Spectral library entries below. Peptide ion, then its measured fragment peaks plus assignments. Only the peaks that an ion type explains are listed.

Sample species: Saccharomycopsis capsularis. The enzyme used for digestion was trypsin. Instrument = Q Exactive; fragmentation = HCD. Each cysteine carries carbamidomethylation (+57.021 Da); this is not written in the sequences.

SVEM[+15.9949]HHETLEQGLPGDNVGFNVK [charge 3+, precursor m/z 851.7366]
m/z=101.071 | y=12 | annotation=imm(Q)
m/z=127.087 | y=6 | annotation=int(PG-CO)
m/z=129.102 | y=9 | annotation=y_1-H2O
m/z=130.086 | y=9 | annotation=y_1-NH3
m/z=147.112 | y=13 | annotation=y_1
m/z=155.082 | y=9 | annotation=int(PG)
m/z=159.112 | y=48 | annotation=a_2
m/z=186.087 | y=10 | annotation=int(QG)
m/z=187.107 | y=17 | annotation=b_2
m/z=215.139 | y=7 | annotation=int(TL)
m/z=270.107 | y=15 | annotation=int(PGD)
m/z=297.119 | y=7 | annotation=int(EQG-H2O)
m/z=299.172 | y=6 | annotation=int(QGL)
m/z=315.129 | y=8 | annotation=int(EQG)
m/z=319.140 | y=7 | annotation=int(GFN)
m/z=360.222 | y=7 | annotation=y_3
m/z=384.150 | y=13 | annotation=int(PGDN)
m/z=433.678 | y=8 | annotation=b_7^2+
m/z=475.191 | y=14 | annotation=b_8-H2O^2+
m/z=483.216 | y=10 | annotation=int(PGDNV)
m/z=484.199 | y=23 | annotation=b_8^2+
m/z=507.291 | y=8 | annotation=y_4
m/z=523.766 | y=70 | annotation=y_10^2+
m/z=531.736 | y=11 | annotation=b_9-H2O^2+
m/z=540.740 | y=14 | annotation=b_9^2+
m/z=564.312 | y=33 | annotation=y_5
m/z=596.253 | y=9 | annotation=b_10-H2O^2+
m/z=605.262 | y=28 | annotation=b_10^2+
m/z=660.280 | y=11 | annotation=b_11-H2O^2+
m/z=663.377 | y=7 | annotation=y_6
m/z=669.290 | y=27 | annotation=b_11^2+
m/z=688.795 | y=13 | annotation=b_12-H2O^2+
m/z=689.292 | y=14 | annotation=b_12-NH3^2+
m/z=697.801 | y=79 | annotation=b_12^2+
m/z=737.299 | y=6 | annotation=b_6
m/z=754.344 | y=6 | annotation=b_13^2+
m/z=754.847 | y=7 | annotation=b_13^2+ 13C
m/z=777.419 | y=9 | annotation=y_7
m/z=866.345 | y=12 | annotation=b_7
m/z=892.446 | y=7 | annotation=y_8
m/z=1029.495 | y=7 | annotation=y_10-NH3
m/z=1046.523 | y=100 | annotation=y_10
m/z=1080.463 | y=7 | annotation=b_9
m/z=1209.525 | y=12 | annotation=b_10
Confidence: 98%

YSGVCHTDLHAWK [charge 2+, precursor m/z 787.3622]
m/z=110.071 | y=100 | annotation=imm(H)
m/z=129.102 | y=60 | annotation=y_1-H2O
m/z=130.086 | y=19 | annotation=y_1-NH3
m/z=133.043 | y=28 | annotation=imm(C(cam))
m/z=136.075 | y=72 | annotation=imm(Y)
m/z=147.113 | y=50 | annotation=y_1
m/z=159.091 | y=45 | annotation=imm(W)
m/z=209.104 | y=12 | annotation=int(HA)
m/z=223.108 | y=19 | annotation=a_2
m/z=233.092 | y=18 | annotation=b_2-H2O
m/z=251.102 | y=21 | annotation=b_2
m/z=251.150 | y=18 | annotation=int(LH)
m/z=258.123 | y=16 | annotation=int(AW)
m/z=290.113 | y=89 | annotation=b_3-H2O
m/z=298.096 | y=31 | annotation=int(CH)
m/z=308.124 | y=34 | annotation=b_3
m/z=315.178 | y=10 | annotation=y_2-H2O
m/z=316.163 | y=15 | annotation=y_2-NH3
m/z=322.187 | y=12 | annotation=int(LHA)
m/z=333.192 | y=100 | annotation=y_2
m/z=379.199 | y=51 | annotation=a_4
m/z=404.228 | y=40 | annotation=y_3
m/z=407.189 | y=13 | annotation=b_4
m/z=541.287 | y=27 | annotation=y_4
m/z=575.267 | y=18 | annotation=y_9-H2O^2+
m/z=584.271 | y=23 | annotation=y_9^2+
m/z=585.751 | y=40 | annotation=b_10^2+
m/z=621.272 | y=50 | annotation=b_11^2+
m/z=654.367 | y=29 | annotation=y_5
m/z=662.315 | y=14 | annotation=y_11^2+
m/z=696.823 | y=10 | annotation=y_12-H2O^2+
m/z=704.282 | y=11 | annotation=b_6
m/z=705.825 | y=21 | annotation=y_12^2+
m/z=706.331 | y=23 | annotation=y_12^2+ 13C
m/z=769.392 | y=27 | annotation=y_6
m/z=778.858 | y=11 | annotation=parent-NH3^2+
m/z=870.433 | y=34 | annotation=y_7
m/z=920.355 | y=27 | annotation=b_8
m/z=1007.489 | y=31 | annotation=y_8
m/z=1033.431 | y=34 | annotation=b_9
m/z=1150.503 | y=13 | annotation=y_9-NH3
m/z=1167.525 | y=20 | annotation=y_9
m/z=1170.496 | y=16 | annotation=b_10
m/z=1241.515 | y=24 | annotation=b_11
Confidence: 99%